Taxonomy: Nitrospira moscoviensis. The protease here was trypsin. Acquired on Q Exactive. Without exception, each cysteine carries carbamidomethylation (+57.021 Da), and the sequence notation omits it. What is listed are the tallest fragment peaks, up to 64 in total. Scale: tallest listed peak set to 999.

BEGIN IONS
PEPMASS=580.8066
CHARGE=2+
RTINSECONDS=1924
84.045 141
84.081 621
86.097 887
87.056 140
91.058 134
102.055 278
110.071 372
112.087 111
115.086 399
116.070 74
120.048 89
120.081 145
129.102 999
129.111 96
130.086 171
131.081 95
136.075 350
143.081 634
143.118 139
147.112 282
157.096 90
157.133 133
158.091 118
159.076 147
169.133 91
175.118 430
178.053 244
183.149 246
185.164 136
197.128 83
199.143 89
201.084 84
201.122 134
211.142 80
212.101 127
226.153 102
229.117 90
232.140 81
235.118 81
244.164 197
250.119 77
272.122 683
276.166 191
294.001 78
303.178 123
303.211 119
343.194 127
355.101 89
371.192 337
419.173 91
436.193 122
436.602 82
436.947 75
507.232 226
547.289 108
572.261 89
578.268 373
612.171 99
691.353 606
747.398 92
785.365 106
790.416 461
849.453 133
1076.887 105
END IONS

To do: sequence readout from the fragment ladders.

A precursor at m/z 580.8066 with charge 2+ means a neutral mass of 1159.599 Da.

Here is the y series, read from the C-terminus and starting from water plus a proton (19.018):
y2 276.166: +257.148 = tentatively E + K, or R + T, order unknown
y3 436.193: +160.027 = C(+57.02)
y4 507.232: +71.039 = A
y5 578.268: +71.036 = A
y6 691.353: +113.085 = L/I
y7 790.416: +99.063 = V
Taking the last y ion from MH+ leaves 370.19 = a gap, left open

b series (read from the N-terminus; start 1.007, a proton):
b2 143.081: +142.074 = a mass that would fit A + A
b3 272.122: +129.041 = E
b4 371.192: +99.070 = V

From these steps alone: [gap 142.074]EVVLAAC[gap 257.148]. Each L may be isoleucine.

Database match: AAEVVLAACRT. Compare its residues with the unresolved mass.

Gap 142.074 -> AA (142.074)
Gap 257.148 -> RT (257.149)
Calculated mass 1159.602 Da; observed 1159.599 Da.

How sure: near certain, 99%
Explained peaks: immonium L/I 86.097, b(3) 272.122, b(2) 143.081, y(6) 691.353, y(7) 790.416, a(2) 115.086, y(5) 578.268, b(4) 371.192, y(1)-H2O 102.055, y(4) 507.232, y(2) 276.166, immonium E-H2O 84.045, a(4) 343.194, y(3) 436.193, immonium R-NH3 112.087, y(3)-NH3 419.173